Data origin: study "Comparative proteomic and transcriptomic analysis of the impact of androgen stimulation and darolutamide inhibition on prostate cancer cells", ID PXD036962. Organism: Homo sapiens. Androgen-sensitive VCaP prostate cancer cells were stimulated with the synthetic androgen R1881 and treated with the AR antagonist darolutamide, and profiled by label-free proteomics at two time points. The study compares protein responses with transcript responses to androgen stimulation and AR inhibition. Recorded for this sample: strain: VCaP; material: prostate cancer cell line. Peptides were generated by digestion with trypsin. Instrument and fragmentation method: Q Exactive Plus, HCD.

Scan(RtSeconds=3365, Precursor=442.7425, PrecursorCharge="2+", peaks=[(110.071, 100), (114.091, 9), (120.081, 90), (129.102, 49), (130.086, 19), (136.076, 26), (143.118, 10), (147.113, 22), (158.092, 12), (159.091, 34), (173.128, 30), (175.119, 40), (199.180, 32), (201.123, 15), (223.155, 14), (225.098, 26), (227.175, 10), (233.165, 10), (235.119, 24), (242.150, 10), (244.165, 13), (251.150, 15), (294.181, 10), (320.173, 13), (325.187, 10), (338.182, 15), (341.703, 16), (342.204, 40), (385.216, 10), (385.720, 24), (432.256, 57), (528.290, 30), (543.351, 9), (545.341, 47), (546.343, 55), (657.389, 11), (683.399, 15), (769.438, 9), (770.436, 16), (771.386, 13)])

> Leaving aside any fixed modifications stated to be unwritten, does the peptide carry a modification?
No modification to report.

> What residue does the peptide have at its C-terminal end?
Lysine [K].

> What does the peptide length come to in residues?
Peptide length = 7 residues.

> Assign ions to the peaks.
147.113 [y1 +K]; 294.181 [y2 +F]; 528.290 [y4 +PH]; 771.386 [y6 +GW]; 129.102 [y1-H2O]; 130.086 [y1-NH3]; 143.118 [a2]; 110.071 [immonium H]; 120.081 [immonium F]; 159.091 [immonium W]

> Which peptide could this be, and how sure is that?
  IGWPHFK (confident, 98%)